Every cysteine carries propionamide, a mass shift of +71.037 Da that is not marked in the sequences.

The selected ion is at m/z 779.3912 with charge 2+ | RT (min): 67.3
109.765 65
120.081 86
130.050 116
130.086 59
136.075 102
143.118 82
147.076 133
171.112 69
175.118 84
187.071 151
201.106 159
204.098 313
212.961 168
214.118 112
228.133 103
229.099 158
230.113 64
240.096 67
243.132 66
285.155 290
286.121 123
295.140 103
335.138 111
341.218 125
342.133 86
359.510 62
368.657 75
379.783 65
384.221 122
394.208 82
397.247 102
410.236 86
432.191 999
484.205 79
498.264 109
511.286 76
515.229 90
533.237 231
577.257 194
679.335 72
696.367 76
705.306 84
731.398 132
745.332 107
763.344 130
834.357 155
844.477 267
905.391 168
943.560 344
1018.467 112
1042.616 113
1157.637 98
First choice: VNAVNPTVVMTPMGQ
Estimated probability: 99%
Modified residues: none; Theoretical neutral mass: 1556.7691 Da; Error: -0.8 ppm; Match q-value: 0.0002; From protein: L-xylulose reductase (DCXR, Q1JP75); Organism: Bos taurus; Peptide ends: one end was not made by the enzyme
Explained peaks:
| m/z | ion |
|---|---|
| 130.05 | y1-NH3 |
| 143.12 | internal-AV-CO |
| 147.08 | y1 |
| 171.11 | internal-AV |
| 187.07 | y2-NH3 |
| 201.11 | internal-PM-CO |
| 204.10 | y2 |
| 214.12 | b2 |
| 229.10 | internal-PM |
| 285.16 | b3 |
| 286.12 | internal-PMG |
| 335.14 | y3 |
| 384.22 | b4 |
| 432.19 | y4 |
| 498.26 | b5 |
| 515.23 | y5-H2O |
| 533.24 | y5 |
| 679.34 | b7-NH3 |
| 696.37 | b7 |
| 745.33 | y7-H2O |
| 763.34 | y7 |

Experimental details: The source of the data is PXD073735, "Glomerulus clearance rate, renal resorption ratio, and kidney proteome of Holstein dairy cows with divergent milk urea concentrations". This one is from Bos taurus. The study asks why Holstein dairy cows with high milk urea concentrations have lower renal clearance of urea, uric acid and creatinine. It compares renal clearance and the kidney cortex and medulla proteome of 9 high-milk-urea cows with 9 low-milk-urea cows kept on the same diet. The sample: strain: German Holstein; material: kidney cortex and medulla; medium: total mixed ration, 15% crude protein. Digestion protease: trypsin. These spectra were measured on Q Exactive HF.